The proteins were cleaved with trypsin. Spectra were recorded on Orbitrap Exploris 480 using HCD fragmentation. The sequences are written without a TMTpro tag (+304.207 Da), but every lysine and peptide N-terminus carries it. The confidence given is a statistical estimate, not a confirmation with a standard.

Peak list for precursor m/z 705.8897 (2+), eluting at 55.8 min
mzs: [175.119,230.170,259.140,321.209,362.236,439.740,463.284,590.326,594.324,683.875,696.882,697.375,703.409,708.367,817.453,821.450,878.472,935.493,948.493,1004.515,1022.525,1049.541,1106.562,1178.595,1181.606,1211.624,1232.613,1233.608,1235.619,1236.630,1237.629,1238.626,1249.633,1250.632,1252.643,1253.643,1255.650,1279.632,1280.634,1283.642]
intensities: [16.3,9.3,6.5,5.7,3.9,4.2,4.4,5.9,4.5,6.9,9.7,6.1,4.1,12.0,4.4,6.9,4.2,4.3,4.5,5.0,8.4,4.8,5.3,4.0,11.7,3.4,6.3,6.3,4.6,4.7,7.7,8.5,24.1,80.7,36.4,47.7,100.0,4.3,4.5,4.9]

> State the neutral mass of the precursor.
Computed: 1409.765 Da. Method: (m/z − 1.00728) × 2.

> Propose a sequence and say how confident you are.
GTMNLGGSLTR 0.99

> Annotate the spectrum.
y1 (175.119) | y2-NH3 (259.140) | b1 (362.236) | b2 (463.284) | y6 (590.326) | b3 (594.324) | prec-H2O(2+) (696.882) | prec-NH3(2+) (697.375) | y7 (703.409) | b4 (708.367) | y8 (817.453) | b5 (821.450) | b6 (878.472) | b7 (935.493) | y9 (948.493) | b8-H2O (1004.515) | b8 (1022.525) | y10 (1049.541)

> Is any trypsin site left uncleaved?
No.